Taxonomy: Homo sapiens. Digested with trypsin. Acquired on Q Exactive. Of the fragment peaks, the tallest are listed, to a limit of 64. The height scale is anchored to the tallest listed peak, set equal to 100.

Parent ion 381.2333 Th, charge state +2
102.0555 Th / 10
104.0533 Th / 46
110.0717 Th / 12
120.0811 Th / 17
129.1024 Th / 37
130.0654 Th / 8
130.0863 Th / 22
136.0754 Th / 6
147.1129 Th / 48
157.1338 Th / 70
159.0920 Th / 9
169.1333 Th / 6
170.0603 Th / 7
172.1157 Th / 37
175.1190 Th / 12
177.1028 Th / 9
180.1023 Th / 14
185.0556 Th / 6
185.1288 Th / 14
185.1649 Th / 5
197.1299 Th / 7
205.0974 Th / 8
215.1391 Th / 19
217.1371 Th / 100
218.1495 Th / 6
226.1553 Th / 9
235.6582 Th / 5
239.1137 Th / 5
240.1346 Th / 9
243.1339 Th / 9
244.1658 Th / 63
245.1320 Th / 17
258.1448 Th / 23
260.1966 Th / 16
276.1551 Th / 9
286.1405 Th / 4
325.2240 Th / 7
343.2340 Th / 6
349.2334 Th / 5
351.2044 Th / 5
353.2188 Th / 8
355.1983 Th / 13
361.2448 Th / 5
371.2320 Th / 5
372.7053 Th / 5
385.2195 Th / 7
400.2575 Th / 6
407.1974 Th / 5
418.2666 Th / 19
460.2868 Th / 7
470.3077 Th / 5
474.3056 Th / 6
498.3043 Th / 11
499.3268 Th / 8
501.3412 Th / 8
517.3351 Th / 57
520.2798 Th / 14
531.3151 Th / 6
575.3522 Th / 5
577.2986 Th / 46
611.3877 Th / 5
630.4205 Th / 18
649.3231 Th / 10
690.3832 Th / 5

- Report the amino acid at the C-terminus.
  It is lysine (K).

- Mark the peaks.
  imm. M 104.05 | y1-H2O 129.10 | y1-NH3 130.09 | y1 147.11 | a2 217.14 | internal VGT-H2O 240.13 | b2 245.13 | internal VGT 258.14 | y2 260.20 | y3-H2O 343.23 | y3 361.24 | internal IVGT 371.23 | y4-H2O 400.26 | y4 418.27 | y5-H2O 499.33 | y5 517.34 | y6 630.42

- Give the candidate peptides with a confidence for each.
  #1 MIVGTLK [0.99]

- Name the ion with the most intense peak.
  The signal at m/z 217.1371 is annotated a2: the first 2 residues (MI), charge 1+, minus CO.

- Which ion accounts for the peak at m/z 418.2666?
  m/z 418.2666 is y4: the last 4 residues (GTLK), charge 1+.

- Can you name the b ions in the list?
  b2.